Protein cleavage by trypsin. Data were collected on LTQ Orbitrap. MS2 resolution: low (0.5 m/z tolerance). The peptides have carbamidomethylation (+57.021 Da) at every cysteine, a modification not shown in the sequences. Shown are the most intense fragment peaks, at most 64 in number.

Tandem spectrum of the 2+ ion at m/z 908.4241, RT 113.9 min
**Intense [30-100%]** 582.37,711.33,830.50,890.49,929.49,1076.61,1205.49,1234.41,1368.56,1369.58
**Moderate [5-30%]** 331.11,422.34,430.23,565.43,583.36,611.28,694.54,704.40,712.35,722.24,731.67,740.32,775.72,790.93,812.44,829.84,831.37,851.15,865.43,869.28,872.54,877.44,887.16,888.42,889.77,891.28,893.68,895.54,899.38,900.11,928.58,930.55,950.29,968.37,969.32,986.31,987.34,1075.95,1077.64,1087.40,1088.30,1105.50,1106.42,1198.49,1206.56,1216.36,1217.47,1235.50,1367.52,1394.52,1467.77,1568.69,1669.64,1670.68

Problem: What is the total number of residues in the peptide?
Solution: Length: 14 residues.

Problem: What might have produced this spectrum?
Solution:
  CSTVYEFVLECFQK(+6.02) (prob. 99%)

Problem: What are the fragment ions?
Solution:
331.11: b(3)-H2O
430.23: b(4)-H2O
611.28: b(5)
722.24: b(6)-H2O
740.32: b(6)
775.72: y(12)-H2O++
812.44: y(6)-H2O
830.50: y(6)
831.37: y(6) M+1
869.28: b(7)-H2O
887.16: b(7)
899.38: prec-H2O++
929.49: y(7)
930.55: y(7) M+1
968.37: b(8)-H2O
969.32: b(8)-H2O M+1
986.31: b(8)
987.34: b(8) M+1
1076.61: y(8)
1077.64: y(8) M+1
1205.49: y(9)
1206.56: y(9) M+1
1368.56: y(10)
1369.58: y(10) M+1
1467.77: y(11)
1568.69: y(12)